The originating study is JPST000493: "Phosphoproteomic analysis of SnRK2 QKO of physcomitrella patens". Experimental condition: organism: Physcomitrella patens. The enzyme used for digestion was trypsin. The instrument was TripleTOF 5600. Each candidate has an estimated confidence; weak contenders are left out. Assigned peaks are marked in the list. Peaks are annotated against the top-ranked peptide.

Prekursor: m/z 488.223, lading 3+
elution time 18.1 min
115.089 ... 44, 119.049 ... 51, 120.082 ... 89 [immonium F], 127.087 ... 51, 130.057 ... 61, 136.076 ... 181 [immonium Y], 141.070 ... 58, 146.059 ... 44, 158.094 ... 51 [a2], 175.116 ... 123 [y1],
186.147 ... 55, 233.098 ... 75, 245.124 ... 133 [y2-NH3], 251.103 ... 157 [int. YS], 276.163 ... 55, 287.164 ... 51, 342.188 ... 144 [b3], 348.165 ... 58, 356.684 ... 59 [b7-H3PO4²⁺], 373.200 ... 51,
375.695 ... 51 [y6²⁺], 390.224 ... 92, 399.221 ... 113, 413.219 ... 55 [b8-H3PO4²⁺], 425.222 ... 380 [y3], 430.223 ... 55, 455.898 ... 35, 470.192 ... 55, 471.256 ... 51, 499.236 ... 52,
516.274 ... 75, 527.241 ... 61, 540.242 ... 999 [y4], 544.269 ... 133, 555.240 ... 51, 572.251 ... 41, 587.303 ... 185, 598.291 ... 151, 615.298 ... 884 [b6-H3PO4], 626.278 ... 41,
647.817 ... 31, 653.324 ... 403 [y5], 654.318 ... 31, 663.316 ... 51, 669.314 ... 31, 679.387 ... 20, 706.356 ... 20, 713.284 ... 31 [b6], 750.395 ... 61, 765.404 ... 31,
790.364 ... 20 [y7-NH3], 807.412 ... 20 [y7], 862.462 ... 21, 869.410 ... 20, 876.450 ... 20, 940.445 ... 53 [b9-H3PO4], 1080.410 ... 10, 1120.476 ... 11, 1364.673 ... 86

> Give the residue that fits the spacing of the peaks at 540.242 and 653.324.
The difference is 113.082, which corresponds to leucine or isoleucine (L/I), residue mass 113.084.

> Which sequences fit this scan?
ANRFS[Phospho]GPLDYSR (confidence 99%)

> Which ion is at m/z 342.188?
Peak m/z 342.188 -> b3: the first 3 residues (ANR), charge 1+.

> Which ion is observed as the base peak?
m/z: 540.242 | Ion: y4 | Description: the last 4 residues (DYSR), charge 1+

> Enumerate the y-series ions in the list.
y1, y3, y4, y5, y6 and y7.

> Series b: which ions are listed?
b3 and b6.